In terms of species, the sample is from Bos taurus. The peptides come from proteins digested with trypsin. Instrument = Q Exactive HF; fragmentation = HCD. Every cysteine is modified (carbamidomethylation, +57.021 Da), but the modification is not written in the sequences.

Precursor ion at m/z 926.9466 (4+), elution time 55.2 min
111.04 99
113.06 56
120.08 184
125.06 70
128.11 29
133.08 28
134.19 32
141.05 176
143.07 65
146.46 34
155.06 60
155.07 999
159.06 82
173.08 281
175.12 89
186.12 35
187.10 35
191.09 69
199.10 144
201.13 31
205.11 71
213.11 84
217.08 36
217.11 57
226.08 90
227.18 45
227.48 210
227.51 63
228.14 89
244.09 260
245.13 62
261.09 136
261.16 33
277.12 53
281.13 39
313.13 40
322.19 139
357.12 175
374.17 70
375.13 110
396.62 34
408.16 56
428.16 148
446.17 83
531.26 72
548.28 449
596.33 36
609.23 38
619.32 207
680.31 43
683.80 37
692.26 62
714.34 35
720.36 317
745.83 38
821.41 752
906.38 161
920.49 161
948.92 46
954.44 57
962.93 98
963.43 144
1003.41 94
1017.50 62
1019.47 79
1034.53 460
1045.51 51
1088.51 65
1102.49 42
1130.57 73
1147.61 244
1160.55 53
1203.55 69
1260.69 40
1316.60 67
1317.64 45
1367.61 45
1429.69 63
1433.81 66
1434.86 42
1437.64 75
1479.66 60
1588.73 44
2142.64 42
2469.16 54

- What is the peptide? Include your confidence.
  ENMAYTVECLRDDVDILMEFLLNVTTAPEFR
Estimated confidence: 99%

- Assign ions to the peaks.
  120.08 immonium F, 175.12 y1, 226.08 b2-H2O, 227.18 internal IL, 228.14 internal LN, 244.09 b2, 245.13 internal LM, 261.09 internal ME, 277.12 internal EF, 322.19 y2, 357.12 b3-H2O, 374.17 internal LME, 375.13 b3, 408.16 internal MEF, 428.16 b4-H2O, 446.17 b4, 531.26 y4-NH3, 548.28 y4, 609.23 b5, 619.32 y5, 692.26 b6-H2O, 720.36 y6, 821.41 y7, 906.38 b15++, 920.49 y8, 962.93 b16++, 963.43 b16++ isotope, 1017.50 y9-NH3, 1019.47 b17++, 1034.53 y9, 1130.57 y10-NH3, 1147.61 y10, 1260.69 y11, 1367.61 b11

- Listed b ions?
  b2, b3, b4, b5, b11, b15, b16 and b17.

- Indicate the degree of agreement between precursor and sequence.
  From the calculated m/z, 926.9466, an error of 0.0 ppm follows.

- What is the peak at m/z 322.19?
  At m/z 322.19 the ion is y2, which denotes the last 2 residues (FR), charge 1+.